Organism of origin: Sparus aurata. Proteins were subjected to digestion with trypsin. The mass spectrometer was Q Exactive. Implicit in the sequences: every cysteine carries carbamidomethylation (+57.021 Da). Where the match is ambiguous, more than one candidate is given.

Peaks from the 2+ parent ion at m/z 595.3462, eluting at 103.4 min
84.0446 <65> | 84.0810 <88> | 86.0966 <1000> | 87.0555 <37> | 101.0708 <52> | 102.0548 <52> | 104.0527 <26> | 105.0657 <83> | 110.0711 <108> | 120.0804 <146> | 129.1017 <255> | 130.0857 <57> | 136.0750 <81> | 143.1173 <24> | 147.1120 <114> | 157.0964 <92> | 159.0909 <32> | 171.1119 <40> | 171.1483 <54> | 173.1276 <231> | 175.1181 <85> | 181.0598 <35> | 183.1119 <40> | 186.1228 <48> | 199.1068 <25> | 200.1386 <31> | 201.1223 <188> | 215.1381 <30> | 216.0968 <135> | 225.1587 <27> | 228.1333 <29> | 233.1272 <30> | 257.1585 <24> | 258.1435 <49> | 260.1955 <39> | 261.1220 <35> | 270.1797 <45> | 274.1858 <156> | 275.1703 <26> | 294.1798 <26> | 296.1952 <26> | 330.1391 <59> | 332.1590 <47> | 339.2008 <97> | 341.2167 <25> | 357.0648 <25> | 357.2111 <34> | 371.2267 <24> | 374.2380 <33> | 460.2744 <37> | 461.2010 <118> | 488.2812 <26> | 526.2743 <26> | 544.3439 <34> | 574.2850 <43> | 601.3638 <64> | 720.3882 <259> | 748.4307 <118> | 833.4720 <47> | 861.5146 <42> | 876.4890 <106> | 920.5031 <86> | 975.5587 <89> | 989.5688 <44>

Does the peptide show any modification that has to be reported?
No.

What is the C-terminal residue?
Lysine, K.

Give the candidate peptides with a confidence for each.
GVISLPYAEIK
Conf.: 99%

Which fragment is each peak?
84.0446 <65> E-H2O immonium | 84.0810 <88> K-NH3 immonium | 86.0966 <1000> L/I immonium | 87.0555 <37> n/a | 101.0708 <52> n/a | 102.0548 <52> E immonium | 104.0527 <26> n/a | 105.0657 <83> n/a | 110.0711 <108> n/a | 120.0804 <146> n/a | 129.1017 <255> a2 | 130.0857 <57> y1-NH3 | 136.0750 <81> Y immonium | 143.1173 <24> n/a | 147.1120 <114> y1 | 157.0964 <92> b2 | 159.0909 <32> n/a | 171.1119 <40> n/a | 171.1483 <54> n/a | 173.1276 <231> internal-IS-CO | 175.1181 <85> n/a | 181.0598 <35> n/a | 183.1119 <40> internal-IS-H2O | 186.1228 <48> n/a | 199.1068 <25> n/a | 200.1386 <31> n/a | 201.1223 <188> internal-IS | 215.1381 <30> n/a | 216.0968 <135> n/a | 225.1587 <27> n/a | 228.1333 <29> n/a | 233.1272 <30> internal-PY-CO | 257.1585 <24> n/a | 258.1435 <49> n/a | 260.1955 <39> y2 | 261.1220 <35> internal-PY | 270.1797 <45> b3 | 274.1858 <156> n/a | 275.1703 <26> n/a | 294.1798 <26> n/a | 296.1952 <26> n/a | 330.1391 <59> n/a | 332.1590 <47> internal-PYA | 339.2008 <97> b4-H2O | 341.2167 <25> n/a | 357.0648 <25> n/a | 357.2111 <34> b4 | 371.2267 <24> y3-H2O | 374.2380 <33> n/a | 460.2744 <37> y4 | 461.2010 <118> internal-PYAE | 488.2812 <26> n/a | 526.2743 <26> n/a | 544.3439 <34> n/a | 574.2850 <43> internal-PYAEI | 601.3638 <64> n/a | 720.3882 <259> y6 | 748.4307 <118> n/a | 833.4720 <47> y7 | 861.5146 <42> n/a | 876.4890 <106> n/a | 920.5031 <86> y8 | 975.5587 <89> n/a | 989.5688 <44> n/a

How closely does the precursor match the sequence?
From the calculated m/z, 595.3450, an error of +2.0 ppm follows.